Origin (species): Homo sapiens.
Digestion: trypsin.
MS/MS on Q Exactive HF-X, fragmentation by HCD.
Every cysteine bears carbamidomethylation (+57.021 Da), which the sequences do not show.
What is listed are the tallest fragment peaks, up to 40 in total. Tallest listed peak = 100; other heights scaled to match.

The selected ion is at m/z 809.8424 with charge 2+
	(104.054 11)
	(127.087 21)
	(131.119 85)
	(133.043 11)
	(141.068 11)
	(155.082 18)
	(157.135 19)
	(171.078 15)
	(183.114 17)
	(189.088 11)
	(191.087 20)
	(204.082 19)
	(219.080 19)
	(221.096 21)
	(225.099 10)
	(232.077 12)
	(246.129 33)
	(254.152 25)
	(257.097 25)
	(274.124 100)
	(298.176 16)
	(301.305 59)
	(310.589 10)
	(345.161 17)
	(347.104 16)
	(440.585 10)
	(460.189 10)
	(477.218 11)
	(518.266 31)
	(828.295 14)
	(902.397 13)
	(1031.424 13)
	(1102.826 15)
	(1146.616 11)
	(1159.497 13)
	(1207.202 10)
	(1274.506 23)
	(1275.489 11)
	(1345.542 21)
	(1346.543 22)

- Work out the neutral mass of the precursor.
  Taking the proton mass 1.00728 off the m/z and then multiplying by 2 gives 1617.670 Da.

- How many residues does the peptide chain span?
  14 residues.

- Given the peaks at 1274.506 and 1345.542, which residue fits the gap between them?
  The distance between the peaks is 71.036, which fits the residue mass of alanine (A), 71.037.

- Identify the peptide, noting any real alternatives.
  LCADQECSHPISMA (very high)

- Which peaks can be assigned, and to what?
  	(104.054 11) imm. M
	(127.087 21) n/a
	(131.119 85) n/a
	(133.043 11) imm. C(cam)
	(141.068 11) n/a
	(155.082 18) n/a
	(157.135 19) n/a
	(171.078 15) n/a
	(183.114 17) n/a
	(189.088 11) n/a
	(191.087 20) n/a
	(204.082 19) n/a
	(219.080 19) n/a
	(221.096 21) y2
	(225.099 10) n/a
	(232.077 12) n/a
	(246.129 33) a2
	(254.152 25) n/a
	(257.097 25) n/a
	(274.124 100) b2
	(298.176 16) internal PIS
	(301.305 59) n/a
	(310.589 10) n/a
	(345.161 17) b3
	(347.104 16) internal CAD
	(440.585 10) n/a
	(460.189 10) b4
	(477.218 11) n/a
	(518.266 31) y5
	(828.295 14) n/a
	(902.397 13) y8
	(1031.424 13) y9
	(1102.826 15) n/a
	(1146.616 11) n/a
	(1159.497 13) y10
	(1207.202 10) n/a
	(1274.506 23) y11
	(1275.489 11) n/a
	(1345.542 21) y12
	(1346.543 22) y12+i